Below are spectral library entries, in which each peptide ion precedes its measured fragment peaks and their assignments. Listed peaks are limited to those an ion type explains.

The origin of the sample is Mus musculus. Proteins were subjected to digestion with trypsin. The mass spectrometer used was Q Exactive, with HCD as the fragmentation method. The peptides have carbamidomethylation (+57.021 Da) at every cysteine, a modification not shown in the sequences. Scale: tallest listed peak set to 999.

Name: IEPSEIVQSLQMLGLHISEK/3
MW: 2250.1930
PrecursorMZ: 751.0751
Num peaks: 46
157.097 90 int PS-CO
167.082 98 int PS-H2O
185.092 194 int PS
213.160 67 int IV
215.139 942 a2
217.083 131 int SE
228.134 65 int VQ
243.134 555 b2
251.151 62 int LH
296.124 306 int EPS-H2O
308.172 77 int GLH
312.156 78 int SEI-H2O
314.135 594 int EPS
329.183 72 int QSL
330.164 125 int SEI
363.188 429 y3
399.225 208 a4
421.256 90 int LGLH
427.219 661 b4
476.271 197 y4
514.282 72 y9^2+
526.288 389 int PSEIV
538.256 77 b5-H2O
569.803 73 y10-NH3^2+
613.332 391 y5
654.345 283 int PSEIVQ
670.363 410 y18^3+
678.373 99 y12^2+
726.412 139 y6
733.886 131 y13-NH3^2+
742.394 122 y13^2+
783.436 999 y7
791.939 225 y14^2+
848.482 72 y15^2+
896.522 550 y8
912.998 73 y16^2+
956.514 152 y17^2+
1005.042 637 y18^2+
1027.563 620 y9
1138.598 276 y10-NH3
1155.624 436 y10
1268.699 174 y11
1355.735 454 y12
1466.783 141 y13-NH3
1483.788 214 y13
1582.878 198 y14
Match probability: 0.99

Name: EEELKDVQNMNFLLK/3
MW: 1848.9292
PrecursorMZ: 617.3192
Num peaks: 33
129.103 738 y1-H2O
130.087 243 y1-NH3
147.113 408 y1
215.139 140 int EL-CO
231.098 354 a2
241.082 698 b2-H2O
243.134 150 int EL
246.091 207 int NM
259.092 146 b2
260.197 534 y2
261.158 87 int FL
262.118 133 int NF
343.197 116 int KDV
370.125 537 b3-H2O
373.282 272 y3
375.204 309 int NFL
393.159 152 int MNF
471.257 145 int KDVQ
483.211 189 b4-H2O
520.352 334 y4
634.394 604 y5
666.852 82 y11-NH3^2+
667.350 126 y11-NH3^2+ isotope
675.368 182 y11^2+
726.329 999 b6-H2O
765.436 433 y6
787.926 84 y13-NH3^2+
825.403 565 b7-H2O
862.453 199 y7-NH3
879.474 935 y7
990.514 237 y8-NH3
1007.531 183 y8
1221.635 176 y10
Match probability: 0.99

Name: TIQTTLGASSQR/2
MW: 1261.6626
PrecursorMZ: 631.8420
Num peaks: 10
101.071 425 immonium Q
175.118 268 y1
187.145 999 a2
215.141 206 b2
515.766 400 y10-H2O^2+
605.300 938 y6
718.385 653 y7
819.435 235 y8
920.480 337 y9
1048.529 334 y10
Match probability: 0.99

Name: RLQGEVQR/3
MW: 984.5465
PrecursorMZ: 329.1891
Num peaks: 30
72.082 999 immonium V
84.045 968 immonium E-H2O
86.097 388 immonium L/I
101.071 332 immonium Q
102.056 464 immonium E
112.088 138 immonium R-NH3
157.108 146 y1-H2O
159.077 36 int GE-CO
175.119 535 y1
187.072 78 int GE
199.629 29 b3^2+
228.135 40 int VQ
242.198 164 a2
270.193 553 b2
285.168 29 y2-H2O
286.152 215 y2-NH3
303.178 536 y2
370.258 82 a3
398.251 170 b3
402.246 490 y3
427.279 122 a4
438.248 129 b4-NH3
455.274 260 b4
513.276 94 y4-H2O
531.286 41 y4
556.322 86 a5
567.289 38 b5-NH3
570.300 107 y5-H2O
584.315 191 b5
588.305 131 y5
Match probability: 0.90

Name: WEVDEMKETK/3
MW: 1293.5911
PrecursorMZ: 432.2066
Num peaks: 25
102.056 228 immonium E
104.054 269 immonium M
129.103 759 y1-H2O
130.087 250 y1-NH3
147.113 290 y1
159.092 999 immonium W
230.151 81 y2-H2O
248.161 413 y2
316.128 66 b2
318.673 87 y5^2+
359.198 317 y3-H2O
374.192 141 y6-H2O^2+
377.204 137 y3
389.186 35 int EMK
426.531 140 precursor-NH3^3+
426.863 213 precursor-NH3^3+ isotope
440.709 168 y7^2+
490.241 127 y8^2+
505.301 186 y4
545.759 230 y9-H2O^2+
554.767 112 y9^2+
636.341 166 y5
747.368 63 y6-H2O
765.380 91 y6
880.411 299 y7
Match probability: 0.99